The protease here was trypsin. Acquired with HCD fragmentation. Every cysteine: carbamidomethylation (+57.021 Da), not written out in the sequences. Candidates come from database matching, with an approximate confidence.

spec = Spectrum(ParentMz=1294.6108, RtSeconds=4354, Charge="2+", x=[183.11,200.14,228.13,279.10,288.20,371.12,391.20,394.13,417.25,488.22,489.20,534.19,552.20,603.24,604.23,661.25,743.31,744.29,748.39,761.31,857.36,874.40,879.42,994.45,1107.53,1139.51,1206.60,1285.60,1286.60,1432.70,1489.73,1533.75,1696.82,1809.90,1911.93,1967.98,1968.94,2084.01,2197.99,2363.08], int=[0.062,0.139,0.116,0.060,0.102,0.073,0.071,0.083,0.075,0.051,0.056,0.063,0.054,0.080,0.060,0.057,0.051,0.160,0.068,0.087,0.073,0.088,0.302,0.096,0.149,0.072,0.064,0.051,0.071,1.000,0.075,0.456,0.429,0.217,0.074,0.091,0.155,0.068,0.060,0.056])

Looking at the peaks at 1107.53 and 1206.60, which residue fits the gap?
Measured gap 99.07 versus residue mass 99.07: a match to valine (V).

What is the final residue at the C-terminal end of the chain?
Arginine, R.

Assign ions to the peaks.
y2 +LR: 288.20
y3 +E: 417.25
y6 +TTE: 748.39
y7 +M: 879.42
y8 +D: 994.45
y9 +L: 1107.53
y10 +V: 1206.60
y12 +PE: 1432.70
y13 +T: 1533.75
y14 +Y: 1696.82
y15 +L: 1809.90
y17 +GT: 1967.98
b2 +QV: 228.13
b3 +Y: 391.20
b4-H2O: 488.22
b4-NH3: 489.20
b5-H2O: 603.24
b5-NH3: 604.23
b6-NH3: 661.25
b7-H2O: 761.31
b8-H2O: 874.40
a2: 200.14
precursor-H2O++: 1285.60
int. YD: 279.10
int. YDD: 394.13

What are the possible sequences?
QVYDDGTLYTPEVLDMTTEELR
Chance of being right: 0.99

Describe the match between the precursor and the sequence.
We calculate m/z 1294.6073, so the error is +2.7 ppm.